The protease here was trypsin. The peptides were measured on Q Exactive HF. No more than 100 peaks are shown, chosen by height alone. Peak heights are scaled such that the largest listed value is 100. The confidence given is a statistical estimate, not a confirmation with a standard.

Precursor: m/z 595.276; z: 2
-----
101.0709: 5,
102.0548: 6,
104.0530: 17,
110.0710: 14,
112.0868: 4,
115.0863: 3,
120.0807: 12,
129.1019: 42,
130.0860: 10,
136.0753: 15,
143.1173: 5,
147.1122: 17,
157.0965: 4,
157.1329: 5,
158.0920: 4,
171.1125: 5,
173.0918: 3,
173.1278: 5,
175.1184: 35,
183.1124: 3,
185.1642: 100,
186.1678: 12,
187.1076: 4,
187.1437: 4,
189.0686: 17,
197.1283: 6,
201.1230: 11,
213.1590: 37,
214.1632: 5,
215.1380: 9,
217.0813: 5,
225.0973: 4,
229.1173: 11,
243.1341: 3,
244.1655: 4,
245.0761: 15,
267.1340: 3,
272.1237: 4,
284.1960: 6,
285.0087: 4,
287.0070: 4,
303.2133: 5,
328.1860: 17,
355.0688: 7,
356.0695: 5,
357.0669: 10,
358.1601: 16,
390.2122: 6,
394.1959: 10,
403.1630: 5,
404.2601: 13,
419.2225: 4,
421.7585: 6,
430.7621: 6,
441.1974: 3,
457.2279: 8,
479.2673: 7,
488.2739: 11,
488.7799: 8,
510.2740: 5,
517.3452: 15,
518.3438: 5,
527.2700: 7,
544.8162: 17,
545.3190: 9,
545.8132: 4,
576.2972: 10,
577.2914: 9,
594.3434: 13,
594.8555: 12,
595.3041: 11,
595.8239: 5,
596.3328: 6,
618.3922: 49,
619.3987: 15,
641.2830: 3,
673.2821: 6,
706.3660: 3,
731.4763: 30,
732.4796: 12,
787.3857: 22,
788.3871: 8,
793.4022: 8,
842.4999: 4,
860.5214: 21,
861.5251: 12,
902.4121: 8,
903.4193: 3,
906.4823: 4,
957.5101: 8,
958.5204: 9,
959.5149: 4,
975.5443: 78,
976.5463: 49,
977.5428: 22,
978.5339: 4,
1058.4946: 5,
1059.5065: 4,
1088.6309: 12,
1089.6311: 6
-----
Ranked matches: {"MGVDPYHGWK": 0.99}
Chemical formula: C55H76N14O14S; Calculated monoisotopic mass: 1188.5386 Da; Intensity explained: 18%; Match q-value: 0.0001; Precursor neutral mass: 1188.537 Da; Stretches of unproven order: P5-Y6, G8-W9
Peak assignments: y1 (147.11), y3 (390.21), y4 (527.27), y6 (787.39), y6++ (394.20), y7 (902.41), y9 (1058.49), b2 (189.07), b4 (403.16), y1-H2O (129.10), y1-NH3 (130.09), imm. M (104.05), imm. H (110.07), imm. Y (136.08), y6 M+1 (788.39), y7 M+1 (903.42), y9 M+1 (1059.51)